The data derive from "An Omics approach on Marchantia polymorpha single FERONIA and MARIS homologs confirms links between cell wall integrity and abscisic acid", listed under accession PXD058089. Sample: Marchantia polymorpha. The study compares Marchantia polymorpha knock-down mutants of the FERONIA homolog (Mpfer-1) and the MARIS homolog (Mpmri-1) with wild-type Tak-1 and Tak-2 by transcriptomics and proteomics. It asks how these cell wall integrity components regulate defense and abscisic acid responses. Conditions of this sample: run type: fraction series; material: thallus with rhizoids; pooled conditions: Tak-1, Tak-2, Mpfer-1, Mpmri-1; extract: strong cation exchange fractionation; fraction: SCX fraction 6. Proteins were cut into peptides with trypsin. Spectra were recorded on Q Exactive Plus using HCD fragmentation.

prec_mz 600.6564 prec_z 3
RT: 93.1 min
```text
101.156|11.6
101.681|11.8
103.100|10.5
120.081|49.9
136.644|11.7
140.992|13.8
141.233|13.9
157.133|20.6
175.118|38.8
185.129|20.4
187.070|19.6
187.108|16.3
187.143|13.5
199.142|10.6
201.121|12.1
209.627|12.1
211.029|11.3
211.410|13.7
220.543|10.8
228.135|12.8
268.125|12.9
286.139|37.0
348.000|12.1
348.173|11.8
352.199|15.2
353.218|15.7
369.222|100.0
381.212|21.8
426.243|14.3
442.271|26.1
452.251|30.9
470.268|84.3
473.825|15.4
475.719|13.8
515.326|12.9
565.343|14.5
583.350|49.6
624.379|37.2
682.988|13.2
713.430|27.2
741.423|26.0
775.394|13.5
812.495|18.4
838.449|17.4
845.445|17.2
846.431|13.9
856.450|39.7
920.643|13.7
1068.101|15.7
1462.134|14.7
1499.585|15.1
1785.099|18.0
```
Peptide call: EGVIALFDVDGTLTPPR
Est. probability: 99%
Chemical formula: C81H130N20O26
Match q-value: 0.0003
Measured neutral mass: 1798.947 Da
Explained peaks: y1 = 175.118 | y3 = 369.222 | y7 = 741.423 | y8 = 856.450 | b2 = 187.070 | b3 = 286.139 | b5 = 470.268 | b6 = 583.350 | b8 = 845.445 | y3-NH3 = 352.199 | y8-H2O = 838.449 | b3-H2O = 268.125 | b4-H2O = 381.212 | b5-H2O = 452.251 | b6-H2O = 565.343 | internal-IA-CO = 157.133 | internal-IA = 185.129 | imm(F) = 120.081